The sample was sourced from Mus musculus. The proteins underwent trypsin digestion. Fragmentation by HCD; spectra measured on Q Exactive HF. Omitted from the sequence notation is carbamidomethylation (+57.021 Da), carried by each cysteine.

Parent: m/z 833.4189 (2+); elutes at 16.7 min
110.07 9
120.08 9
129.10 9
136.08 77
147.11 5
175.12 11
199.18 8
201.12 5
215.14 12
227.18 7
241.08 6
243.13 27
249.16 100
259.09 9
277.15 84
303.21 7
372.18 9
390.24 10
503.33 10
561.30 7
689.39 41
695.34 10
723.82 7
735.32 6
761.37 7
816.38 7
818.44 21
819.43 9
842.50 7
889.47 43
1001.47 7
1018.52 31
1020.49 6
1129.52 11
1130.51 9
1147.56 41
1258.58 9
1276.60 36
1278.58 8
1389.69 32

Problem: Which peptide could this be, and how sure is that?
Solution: {"YLLEEEAEGETVRK": 0.99}

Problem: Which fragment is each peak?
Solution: y1-H2O 129.10 | imm(Y) 136.08 | y1 147.11 | int. LL-CO 199.18 | int. TV 201.12 | int. LE-CO 215.14 | int. LL 227.18 | int. EE-H2O 241.08 | int. LE 243.13 | a2 249.16 | int. EE 259.09 | b2 277.15 | y2 303.21 | int. LEE 372.18 | b3 390.24 | y4 503.33 | y6 689.39 | y12^2 695.34 | y7 818.44 | y8 889.47 | y9 1018.52 | y10 1147.56 | y11-H2O 1258.58 | y11 1276.60 | y12 1389.69

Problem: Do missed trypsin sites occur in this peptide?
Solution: The number of missed sites is 1: after R13.

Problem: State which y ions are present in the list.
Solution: y1, y2, y4, y6, y7, y8, y9, y10, y11 and y12.